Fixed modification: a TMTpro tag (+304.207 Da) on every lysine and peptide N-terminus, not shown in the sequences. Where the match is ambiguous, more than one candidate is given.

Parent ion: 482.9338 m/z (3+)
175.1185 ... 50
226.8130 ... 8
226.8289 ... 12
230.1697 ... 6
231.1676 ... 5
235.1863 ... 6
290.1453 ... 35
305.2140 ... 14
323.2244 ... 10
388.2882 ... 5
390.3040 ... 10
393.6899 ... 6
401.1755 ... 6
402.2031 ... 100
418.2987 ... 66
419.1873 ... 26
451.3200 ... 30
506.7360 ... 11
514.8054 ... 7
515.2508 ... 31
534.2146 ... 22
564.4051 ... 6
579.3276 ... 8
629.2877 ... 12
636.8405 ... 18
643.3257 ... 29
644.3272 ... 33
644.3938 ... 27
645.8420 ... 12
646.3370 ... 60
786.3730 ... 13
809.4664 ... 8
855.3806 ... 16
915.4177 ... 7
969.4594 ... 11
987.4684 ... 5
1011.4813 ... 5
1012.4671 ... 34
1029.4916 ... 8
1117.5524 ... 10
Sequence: LPELRDEDR (firm)
Molecular formula: C55[13C]7H104N16[15N]2O21 | Theoretical neutral mass: 1445.7799 Da | Precursor error: -0.2 ppm | Share of listed intensity explained: 64%
Peak identities:
175.12	y1
290.15	y2
305.21	intact tag
390.30	a1
393.69	y6-NH3²⁺
401.18	y3-H2O
402.20	y6²⁺
418.30	b1
419.19	y3
506.74	y8-NH3²⁺
514.81	b6²⁺
515.25	y8²⁺
534.21	y4
579.33	b7²⁺
636.84	b8²⁺
644.39	b3
786.37	y6-NH3
915.42	y7-NH3
1011.48	y8-H2O
1012.47	y8-NH3
1029.49	y8

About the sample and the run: The protease here was trypsin. The peptides were measured on Orbitrap Fusion Lumos.